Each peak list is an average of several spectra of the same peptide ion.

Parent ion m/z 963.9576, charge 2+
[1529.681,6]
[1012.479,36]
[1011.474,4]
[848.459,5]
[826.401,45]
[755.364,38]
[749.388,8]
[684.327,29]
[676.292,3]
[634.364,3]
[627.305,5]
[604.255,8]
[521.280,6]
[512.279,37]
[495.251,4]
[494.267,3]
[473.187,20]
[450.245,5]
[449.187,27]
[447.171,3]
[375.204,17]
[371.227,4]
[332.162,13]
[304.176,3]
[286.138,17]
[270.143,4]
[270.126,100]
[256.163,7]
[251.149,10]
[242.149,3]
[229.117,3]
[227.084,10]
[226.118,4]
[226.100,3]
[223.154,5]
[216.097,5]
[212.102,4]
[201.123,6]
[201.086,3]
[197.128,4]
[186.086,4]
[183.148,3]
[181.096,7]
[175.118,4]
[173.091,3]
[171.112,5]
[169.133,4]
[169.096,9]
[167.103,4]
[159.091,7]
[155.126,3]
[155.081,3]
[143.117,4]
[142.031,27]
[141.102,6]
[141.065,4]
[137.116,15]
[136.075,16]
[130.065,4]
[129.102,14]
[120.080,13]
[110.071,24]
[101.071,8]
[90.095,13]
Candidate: HLAGAAIDVFPTEPATN[Deamidated]SD
Match confidence: 0.90
Modifications: deamidation on N17; Source protein: D-3-phosphoglycerate dehydrogenase (serA, P0A9T0); Residues: 257-275; Protein's organism: Escherichia coli; Residues the ladder does not order: H1-L2, A3-A5, F10-D19
Matched peaks: 110.071 -> imm H, 120.080 -> imm F, 223.154 -> a2, 251.149 -> b2, 304.176 -> b3-H2O, 450.245 -> b5, 521.280 -> b6, 634.364 -> b7, 749.388 -> b8, 848.459 -> b9

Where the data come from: Sample organism: Escherichia coli. Precursors were fragmented using HCD.